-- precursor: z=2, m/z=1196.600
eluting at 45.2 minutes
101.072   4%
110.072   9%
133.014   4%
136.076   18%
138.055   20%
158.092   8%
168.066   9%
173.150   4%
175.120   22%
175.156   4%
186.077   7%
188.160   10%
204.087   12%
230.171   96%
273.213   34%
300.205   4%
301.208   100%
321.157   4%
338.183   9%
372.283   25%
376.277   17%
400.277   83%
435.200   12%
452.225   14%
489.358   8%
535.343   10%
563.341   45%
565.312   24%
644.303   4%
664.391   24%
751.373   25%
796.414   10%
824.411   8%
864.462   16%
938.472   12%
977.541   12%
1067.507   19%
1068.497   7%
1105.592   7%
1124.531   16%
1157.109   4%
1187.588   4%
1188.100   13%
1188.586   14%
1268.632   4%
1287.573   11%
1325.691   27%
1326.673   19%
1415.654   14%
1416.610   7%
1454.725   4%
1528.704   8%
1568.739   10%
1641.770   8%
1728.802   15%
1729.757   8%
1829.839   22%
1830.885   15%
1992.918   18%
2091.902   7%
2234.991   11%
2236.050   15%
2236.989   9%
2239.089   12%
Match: [TMT6plex]-AVYTC[Carbamidomethyl]NEGYQLLGEINYR
Probability: 99%
Competing matches: -
Formula: C103[13C]4H163N26[15N]O33S; Calculated mass: 2391.1732 Da; Matched intensity: 73%; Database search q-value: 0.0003; Species: Homo sapiens; Precursor neutral mass: 2391.185 Da; Order not fixed by the main ion series: G13-E14
Marked peaks:
101.072   4% <imm. Q>
110.072   9% <?>
133.014   4% <?>
136.076   18% <imm. Y>
138.055   20% <?>
158.092   8% <y1-NH3>
168.066   9% <?>
173.150   4% <?>
175.120   22% <y1>
175.156   4% <?>
186.077   7% <?>
188.160   10% <?>
204.087   12% <?>
230.171   96% <tag ion>
273.213   34% <a1>
300.205   4% <?>
301.208   100% <b1>
321.157   4% <y2-NH3>
338.183   9% <y2>
372.283   25% <a2>
376.277   17% <?>
400.277   83% <b2>
435.200   12% <y3-NH3>
452.225   14% <y3>
489.358   8% <?>
535.343   10% <a3>
563.341   45% <b3>
565.312   24% <y4>
644.303   4% <?>
664.391   24% <b4>
751.373   25% <y6>
796.414   10% <?>
824.411   8% <b5>
864.462   16% <y7>
938.472   12% <b6>
977.541   12% <y8>
1067.507   19% <b7>
1068.497   7% <?>
1105.592   7% <y9>
1124.531   16% <b8>
1157.109   4% <?>
1187.588   4% <p-H2O++>
1188.100   13% <p-NH3++>
1188.586   14% <?>
1268.632   4% <?>
1287.573   11% <b9>
1325.691   27% <y11>
1326.673   19% <?>
1415.654   14% <b10>
1416.610   7% <?>
1454.725   4% <y12>
1528.704   8% <?>
1568.739   10% <?>
1641.770   8% <?>
1728.802   15% <y14>
1729.757   8% <?>
1829.839   22% <y15>
1830.885   15% <?>
1992.918   18% <y16>
2091.902   7% <?>
2234.991   11% <?>
2236.050   15% <?>
2236.989   9% <?>
2239.089   12% <?>

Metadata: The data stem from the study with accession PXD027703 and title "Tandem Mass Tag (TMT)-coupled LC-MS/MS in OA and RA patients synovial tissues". The sample was taken from Homo sapiens. The sample: run type: fraction series; material: synovial tissue; mixed groups: rheumatoid arthritis pools and osteoarthritis pools; extract: high pH reversed-phase peptide fraction. Proteolytic enzyme: trypsin. Fragmentation: HCD; instrument: Q Exactive.